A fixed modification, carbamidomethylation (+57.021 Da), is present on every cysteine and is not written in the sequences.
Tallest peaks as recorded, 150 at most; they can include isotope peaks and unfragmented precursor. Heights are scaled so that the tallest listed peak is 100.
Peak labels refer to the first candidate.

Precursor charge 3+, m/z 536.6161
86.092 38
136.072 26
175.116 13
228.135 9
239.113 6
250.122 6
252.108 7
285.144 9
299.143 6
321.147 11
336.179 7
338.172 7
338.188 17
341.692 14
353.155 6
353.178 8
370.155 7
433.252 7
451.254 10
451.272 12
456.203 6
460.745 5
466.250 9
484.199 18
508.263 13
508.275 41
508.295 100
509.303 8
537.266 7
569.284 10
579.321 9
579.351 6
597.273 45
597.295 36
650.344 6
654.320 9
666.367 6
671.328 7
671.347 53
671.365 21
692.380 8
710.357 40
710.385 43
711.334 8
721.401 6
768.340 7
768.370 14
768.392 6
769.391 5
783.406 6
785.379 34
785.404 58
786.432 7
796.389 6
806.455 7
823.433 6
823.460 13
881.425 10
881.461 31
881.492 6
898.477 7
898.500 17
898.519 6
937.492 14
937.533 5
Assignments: 175.12 y1, 338.19 y2, 451.27 y3, 508.30 y4, 671.35 y5, 336.18 y5^2+, 785.40 y6, 898.48 y7, 370.16 b3, 484.20 b4, 597.27 b5, 299.14 b5^2+, 710.36 b6, 823.46 b7, 937.49 b8, 433.25 y3-H2O, 654.32 y5-NH3, 768.37 y6-NH3, 881.46 y7-NH3, 460.75 b8-NH3^2+, 456.20 a4, 569.28 a5, 228.14 internal NL, 239.11 internal TH, 252.11 internal HN, 353.16 internal THN, 509.30 y4 M+1
Sequences that fit:
  MTHNLLLNYGLYR (prob. 0.99)
PTMs: none | Calculated mass: 1606.8290 Da | Precursor mass error: -1.6 ppm | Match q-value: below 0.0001 | Residues whose order the peaks leave open: M1-H3

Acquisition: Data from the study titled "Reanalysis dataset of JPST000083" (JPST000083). This one is from Homo sapiens. Proteolysis: trypsin. Which instrument? TripleTOF 5600.